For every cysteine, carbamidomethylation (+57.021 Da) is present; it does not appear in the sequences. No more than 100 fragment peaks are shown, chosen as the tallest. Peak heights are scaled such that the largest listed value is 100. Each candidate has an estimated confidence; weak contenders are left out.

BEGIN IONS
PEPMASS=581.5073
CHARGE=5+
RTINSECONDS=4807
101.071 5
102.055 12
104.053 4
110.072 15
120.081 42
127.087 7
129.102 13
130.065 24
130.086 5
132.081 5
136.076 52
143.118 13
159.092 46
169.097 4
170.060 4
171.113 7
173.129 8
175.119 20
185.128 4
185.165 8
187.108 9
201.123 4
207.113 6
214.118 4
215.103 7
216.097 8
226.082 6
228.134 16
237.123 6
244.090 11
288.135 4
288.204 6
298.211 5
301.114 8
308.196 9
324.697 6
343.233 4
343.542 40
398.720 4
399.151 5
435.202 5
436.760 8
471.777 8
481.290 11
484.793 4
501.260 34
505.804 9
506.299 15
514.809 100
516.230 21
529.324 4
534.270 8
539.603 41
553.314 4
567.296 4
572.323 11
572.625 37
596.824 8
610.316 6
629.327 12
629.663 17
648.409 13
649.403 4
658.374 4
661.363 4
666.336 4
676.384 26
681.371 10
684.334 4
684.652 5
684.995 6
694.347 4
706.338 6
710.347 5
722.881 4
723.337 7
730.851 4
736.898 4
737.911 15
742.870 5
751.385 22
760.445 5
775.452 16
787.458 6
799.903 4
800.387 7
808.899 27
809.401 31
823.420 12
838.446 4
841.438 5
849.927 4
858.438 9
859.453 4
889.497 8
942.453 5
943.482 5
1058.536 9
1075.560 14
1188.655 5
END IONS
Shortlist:
1. KLTWFVNEGLVDGWDDPRFPTVRGV (very likely, 90%)
Molecular formula: C135H199N35O37
Explained intensity: 61%
Source protein: Bifunctional glutamate/proline--tRNA ligase (EPRS1, P07814)
Species: Homo sapiens
Neutral mass: 2902.500 Da
Order not shown by the fragments: K1-T3, P17-R18, F19-V25
Peak labels:
102.06 → E immonium
120.08 → F immonium
143.12 → int. GL-CO
159.09 → W immonium
171.11 → int. GL
173.13 → int. TV-CO
187.11 → int. VD-CO
201.12 → int. TV
214.12 → int. VN
215.10 → int. VD
288.14 → int. TW
301.11 → int. NEG
343.23 → b3
343.54 → y9^3+
435.20 → int. TWF
501.26 → y13^3+
505.80 → y9-H2O^2+
506.30 → y9-NH3^2+
514.81 → y9^2+
529.32 → b4
539.60 → y14^3+
572.32 → y10^2+
572.63 → y15^3+
610.32 → y16^3+
629.33 → y17^3+
629.66 → y17^3+ isotope
658.37 → b5-H2O
676.38 → b5
710.35 → b18^3+
722.88 → y12^2+
742.87 → y13-NH3^2+
751.39 → y13^2+
775.45 → b6
799.90 → y14-H2O^2+
800.39 → y14-NH3^2+
808.90 → y14^2+
809.40 → y14^2+ isotope
823.42 → b14^2+
849.93 → y15-NH3^2+
858.44 → y15^2+
889.50 → b7
943.48 → y17^2+
1058.54 → b9-NH3
1075.56 → b9
1188.66 → b10

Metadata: Organism: Homo sapiens. Sample conditions: extract: whole proteome; method: triplex SILAC (light/medium/heavy), basic reversed-phase fractionation, Q Exactive; silac mix: light DMSO, medium lenalidomide 1 uM, heavy lenalidomide 10 uM; fraction: 02. Fragment ions were generated by HCD.